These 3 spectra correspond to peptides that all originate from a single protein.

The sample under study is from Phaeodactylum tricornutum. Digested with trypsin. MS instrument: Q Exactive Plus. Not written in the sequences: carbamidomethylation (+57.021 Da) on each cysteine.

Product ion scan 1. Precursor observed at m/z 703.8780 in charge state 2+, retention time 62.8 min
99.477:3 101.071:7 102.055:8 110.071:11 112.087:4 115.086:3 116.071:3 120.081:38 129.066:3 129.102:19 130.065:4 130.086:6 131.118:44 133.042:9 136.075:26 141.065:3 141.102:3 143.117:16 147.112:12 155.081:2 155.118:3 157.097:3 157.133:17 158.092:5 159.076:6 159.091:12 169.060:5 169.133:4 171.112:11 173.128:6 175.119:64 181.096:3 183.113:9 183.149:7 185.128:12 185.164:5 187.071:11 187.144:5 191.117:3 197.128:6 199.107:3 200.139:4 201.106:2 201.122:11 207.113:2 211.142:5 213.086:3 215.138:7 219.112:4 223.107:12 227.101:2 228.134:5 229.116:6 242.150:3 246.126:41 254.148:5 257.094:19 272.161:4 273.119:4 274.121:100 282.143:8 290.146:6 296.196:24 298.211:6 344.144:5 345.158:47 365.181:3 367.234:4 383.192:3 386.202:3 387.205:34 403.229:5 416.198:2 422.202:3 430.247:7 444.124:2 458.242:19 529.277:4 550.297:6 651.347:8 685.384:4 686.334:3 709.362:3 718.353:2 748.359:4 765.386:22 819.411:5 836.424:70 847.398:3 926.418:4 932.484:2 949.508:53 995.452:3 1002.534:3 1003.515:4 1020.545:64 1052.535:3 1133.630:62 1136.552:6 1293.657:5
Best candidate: ICLAIANTFIDR
Estimated probability: 0.99
Interpreted peaks: 112.087 immonium R-NH3, 120.081 immonium F, 133.042 immonium C(cam), 157.133 int(LA-CO), 158.092 y1-NH3, 175.119 y1, 185.128 int(LA), 201.122 int(ID-CO), 229.116 int(ID), 246.126 a2, 273.119 y2-NH3, 274.121 b2, 290.146 y2, 298.211 int(LAI), 345.158 int(CLA), 386.202 y3-NH3, 387.205 b3, 403.229 y3, 430.247 a4, 458.242 b4, 550.297 y4, 651.347 y5, 748.359 y6-NH3, 765.386 y6, 836.424 y7, 932.484 y8-NH3, 949.508 y8, 1002.534 y9-H2O, 1003.515 y9-NH3, 1020.545 y9, 1133.630 y10, 1293.657 y11

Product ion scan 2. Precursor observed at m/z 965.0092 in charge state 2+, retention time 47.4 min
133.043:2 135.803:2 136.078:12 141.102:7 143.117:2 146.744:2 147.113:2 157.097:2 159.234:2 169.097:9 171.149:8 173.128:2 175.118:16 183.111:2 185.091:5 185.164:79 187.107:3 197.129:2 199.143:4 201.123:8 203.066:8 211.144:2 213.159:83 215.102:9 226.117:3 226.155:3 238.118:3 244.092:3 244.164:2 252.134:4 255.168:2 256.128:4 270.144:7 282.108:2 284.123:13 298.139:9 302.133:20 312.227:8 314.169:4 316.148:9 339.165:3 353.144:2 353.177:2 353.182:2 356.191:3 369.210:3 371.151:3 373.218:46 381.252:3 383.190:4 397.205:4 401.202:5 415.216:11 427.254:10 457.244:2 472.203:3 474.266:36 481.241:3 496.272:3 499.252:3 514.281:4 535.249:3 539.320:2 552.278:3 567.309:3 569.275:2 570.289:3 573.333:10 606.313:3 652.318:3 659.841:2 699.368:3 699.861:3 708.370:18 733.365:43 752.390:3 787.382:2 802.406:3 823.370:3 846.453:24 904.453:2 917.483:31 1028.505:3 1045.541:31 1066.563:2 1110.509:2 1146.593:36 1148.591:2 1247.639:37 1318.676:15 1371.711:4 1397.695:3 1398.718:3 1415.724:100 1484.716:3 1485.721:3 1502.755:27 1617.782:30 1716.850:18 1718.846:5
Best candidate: IVVDSPATTQALCVTPTR
Estimated probability: 0.99
Interpreted peaks: 133.043 immonium C(cam), 141.102 int(PA-CO), 157.097 int(SP-CO), 169.097 int(PA), 171.149 int(VV-CO), 173.128 int(VT-CO), 175.118 y1, 183.111 int(VT-H2O), 185.091 int(SP), 185.164 a2, 187.107 int(VD-CO), 199.143 int(VV), 201.123 int(VT), 203.066 int(DS), 213.159 b2, 215.102 int(VD), 238.118 int(SPA-H2O), 252.134 int(PAT-H2O), 256.128 int(SPA), 270.144 int(PAT), 284.123 int(VDS-H2O), 302.133 int(VDS), 312.227 b3, 314.169 int(VVD), 356.191 y3-NH3, 373.218 y3, 401.202 int(VVDS), 427.254 b4, 457.244 y4-NH3, 474.266 y4, 496.272 b5-H2O, 499.252 int(PATTQ), 514.281 b5, 570.289 int(PATTQA), 573.333 y5, 659.841 y12^2, 699.368 y13-H2O^2, 699.861 y13-NH3^2, 708.370 y13^2, 733.365 y6, 846.453 y7, 917.483 y8, 1028.505 y9-NH3, 1045.541 y9, 1146.593 y10, 1247.639 y11, 1318.676 y12, 1415.724 y13, 1485.721 y14-NH3, 1502.755 y14, 1617.782 y15, 1716.850 y16

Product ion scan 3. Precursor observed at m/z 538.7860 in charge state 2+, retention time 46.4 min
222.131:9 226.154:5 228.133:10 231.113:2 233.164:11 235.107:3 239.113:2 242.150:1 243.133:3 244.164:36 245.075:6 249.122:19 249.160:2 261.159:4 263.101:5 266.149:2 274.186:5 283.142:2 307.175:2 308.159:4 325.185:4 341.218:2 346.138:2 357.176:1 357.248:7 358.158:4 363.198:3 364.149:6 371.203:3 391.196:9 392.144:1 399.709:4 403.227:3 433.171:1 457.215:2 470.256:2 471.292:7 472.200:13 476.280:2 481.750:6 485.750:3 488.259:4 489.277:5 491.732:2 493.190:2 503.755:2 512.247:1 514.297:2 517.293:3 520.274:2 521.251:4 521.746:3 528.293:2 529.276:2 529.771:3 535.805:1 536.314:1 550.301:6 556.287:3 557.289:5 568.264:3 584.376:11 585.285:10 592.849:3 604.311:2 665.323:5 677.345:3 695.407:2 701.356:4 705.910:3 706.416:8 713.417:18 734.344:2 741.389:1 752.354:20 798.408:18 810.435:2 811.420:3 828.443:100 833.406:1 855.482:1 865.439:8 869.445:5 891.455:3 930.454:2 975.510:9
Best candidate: TFDELNLPK
Estimated probability: 0.99
Interpreted peaks: 226.154 y2-H2O, 228.133 int(LN), 231.113 b2-H2O, 235.107 int(FD-CO), 243.133 int(EL), 244.164 y2, 245.075 int(DE), 249.122 b2, 263.101 int(FD), 325.185 int(NLP), 341.218 int(LNL), 346.138 b3-H2O, 357.176 int(ELN), 357.248 y3, 358.158 int(DEL), 364.149 b3, 392.144 int(FDE), 470.256 int(ELNL), 471.292 y4, 472.200 int(DELN), 488.259 y8^2, 493.190 b4, 584.376 y5, 695.407 y6-H2O, 713.417 y6, 810.435 y7-H2O, 811.420 y7-NH3, 828.443 y7, 833.406 b7, 930.454 b8, 975.510 y8

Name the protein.
RNA helicase (PTTT1_LOCUS40866, A0A8J9TUN7).

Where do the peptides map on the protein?
TFDELNLPK (98-106), IVVDSPATTQALCVTPTR (161-178), ICLAIANTFIDR (201-212).

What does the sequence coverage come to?
Coverage 13% (39/310 residues).